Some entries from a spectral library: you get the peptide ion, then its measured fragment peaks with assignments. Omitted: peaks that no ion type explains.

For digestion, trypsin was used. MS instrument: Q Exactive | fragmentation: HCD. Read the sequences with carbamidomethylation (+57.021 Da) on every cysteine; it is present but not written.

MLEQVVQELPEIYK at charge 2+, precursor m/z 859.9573
129.102: 43 <y_1-18>
136.075: 70 <immonium Y>
147.112: 29 <y_1>
217.136: 73 <a_2>
245.132: 41 <b_2>
310.176: 33 <y_2>
339.165: 28 <internal-EQV-18>
340.186: 21 <internal-ELP>
357.175: 34 <internal-EQV>
371.191: 22 <internal-LEQ>
374.172: 28 <b_3>
470.259: 21 <internal-LEQV>
502.236: 24 <b_4>
601.299: 25 <b_5>
649.354: 100 <y_5>
762.438: 25 <y_6>
891.477: 26 <y_7>
1002.512: 30 <y_8-17>
1019.540: 40 <y_8>
1118.606: 71 <y_9>
Estimated confidence: firm

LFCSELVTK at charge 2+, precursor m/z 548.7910
84.045: 8 <immonium E-18>
84.081: 9 <immonium K-17>
86.097: 100 <immonium L/I>
102.056: 7 <immonium E>
120.081: 88 <immonium F>
129.103: 15 <y_1-18>
130.087: 4 <y_1-17>
133.043: 16 <immonium C(cam)>
147.113: 10 <y_1>
173.129: 2 <internal-VT-28>
201.123: 4 <internal-VT>
230.151: 2 <y_2-18>
233.165: 67 <a_2>
248.072: 3 <internal-CS>
248.161: 12 <y_2>
261.160: 15 <b_2>
308.106: 4 <internal-FC>
330.167: 6 <internal-SEL>
347.230: 8 <y_3>
377.114: 6 <internal-CSE>
418.716: 3 <y_7(2+)>
421.196: 2 <b_3>
429.237: 2 <internal-SELV>
460.313: 5 <y_4>
490.196: 9 <internal-CSEL>
492.245: 4 <y_8(2+)>
676.387: 16 <y_6>
836.419: 34 <y_7>
983.490: 5 <y_8>
Estimated confidence: firm

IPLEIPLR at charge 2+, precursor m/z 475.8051
70.066: 100 <immonium P>
86.097: 76 <immonium L/I>
175.119: 11 <y_1>
183.149: 62 <a_2>
211.144: 40 <b_2>
340.186: 18 <internal-PLE>
385.254: 28 <y_3>
419.263: 59 <y_7(2+)>
498.338: 25 <y_4>
627.381: 58 <y_5>
740.464: 28 <y_6>
Estimated confidence: firm

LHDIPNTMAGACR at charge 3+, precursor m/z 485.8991
104.053: 32 <immonium M>
110.071: 41 <immonium H>
158.092: 15 <y_1-17>
175.119: 80 <y_1>
251.148: 22 <b_2>
335.148: 6 <y_2>
366.178: 29 <b_3>
463.207: 61 <y_4>
479.260: 36 <b_4>
534.245: 100 <y_5>
665.286: 17 <y_6>
690.356: 13 <b_6>
791.406: 12 <b_7>
Estimated confidence: firm

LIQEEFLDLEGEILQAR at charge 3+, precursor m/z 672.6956
158.092: 16 <y_1-17>
175.118: 79 <y_1>
199.180: 37 <a_2>
227.174: 15 <b_2>
246.156: 22 <y_2>
300.155: 17 <internal-LEG>
374.213: 46 <y_3>
376.185: 14 <internal-FLD>
387.149: 11 <internal-QEE>
484.275: 12 <b_4>
487.297: 81 <y_4>
600.380: 58 <y_5>
729.422: 14 <y_6>
760.382: 19 <b_6>
769.410: 12 <y_7-17>
786.445: 100 <y_7>
897.471: 19 <y_8-18>
915.484: 37 <y_8>
988.501: 23 <b_8>
Estimated confidence: firm